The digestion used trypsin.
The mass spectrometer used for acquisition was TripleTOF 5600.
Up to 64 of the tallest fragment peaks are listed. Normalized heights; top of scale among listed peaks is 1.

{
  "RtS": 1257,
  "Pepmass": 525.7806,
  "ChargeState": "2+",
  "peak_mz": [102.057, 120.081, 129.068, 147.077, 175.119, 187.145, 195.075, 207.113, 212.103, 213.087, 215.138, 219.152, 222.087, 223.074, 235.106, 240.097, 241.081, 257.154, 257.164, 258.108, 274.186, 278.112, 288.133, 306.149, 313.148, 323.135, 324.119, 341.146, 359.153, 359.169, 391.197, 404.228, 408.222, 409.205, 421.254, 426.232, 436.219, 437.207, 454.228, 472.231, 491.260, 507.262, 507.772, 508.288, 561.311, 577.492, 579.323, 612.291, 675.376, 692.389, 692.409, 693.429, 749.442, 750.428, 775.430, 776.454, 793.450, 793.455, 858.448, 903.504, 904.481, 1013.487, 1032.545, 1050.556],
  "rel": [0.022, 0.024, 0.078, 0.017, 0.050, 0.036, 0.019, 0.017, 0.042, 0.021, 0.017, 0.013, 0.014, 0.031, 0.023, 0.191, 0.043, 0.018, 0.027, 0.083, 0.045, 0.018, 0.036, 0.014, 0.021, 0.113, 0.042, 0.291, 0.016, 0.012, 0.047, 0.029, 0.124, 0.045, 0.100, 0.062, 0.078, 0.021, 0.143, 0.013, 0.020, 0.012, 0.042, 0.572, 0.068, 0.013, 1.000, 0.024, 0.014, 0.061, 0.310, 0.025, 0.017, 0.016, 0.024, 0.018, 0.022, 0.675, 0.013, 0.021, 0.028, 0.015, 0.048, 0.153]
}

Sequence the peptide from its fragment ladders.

A precursor at m/z 525.7806 with charge 2+ means a neutral mass of 1049.547 Da.

The y series is read from the C-terminus and starts from water plus a proton (19.018):
y1 175.119: +156.101 = R
y2 274.186: +99.067 = V
y3 421.254: +147.068 = F
y4 508.288: +87.034 = S
y5 579.323: +71.035 = A
y6 692.409: +113.086 = L/I
y7 793.455: +101.046 = T
Gap from the last y ion to MH+: 257.10 = tentatively A + W, or C(+57.02) + P, or E + Q, order unknown

Here is the b series, read from the N-terminus and starting from a proton (1.007):
b2 258.108: +257.101 = tentatively A + W, or C(+57.02) + P, or E + Q, order unknown
b3 359.153: +101.045 = T
b4 472.231: +113.078 = L/I

From these steps alone: [257.101 Da]TLASFVR. I and L are not distinguished.

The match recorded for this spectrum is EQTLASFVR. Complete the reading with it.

- EQ: calculated 257.101, observed 257.101
Total: 1049.551 Da calculated, 1049.547 Da from the precursor.

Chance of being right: 99%
Peak annotations:
ion	m/z
y5	579.323
y7	793.455
y4	508.288
y6	692.409
b3-H2O	341.146
b2-H2O	240.097
precursor	1050.556
b4-H2O	454.228
y3	421.254
b2	258.108
y5-H2O	561.311
y1	175.119
y2	274.186
b2-NH3	241.081
TL-CO internal	187.145
y3-NH3	404.228
y8-NH3	904.481
y2-NH3	257.164
imm F	120.081
b6-H2O	612.291
SF internal	235.106
y8-H2O	903.504
y4-NH3	491.260
TL internal	215.138
SF-CO internal	207.113
b3	359.153
y6-NH3	675.376
b8-H2O	858.448
b4	472.231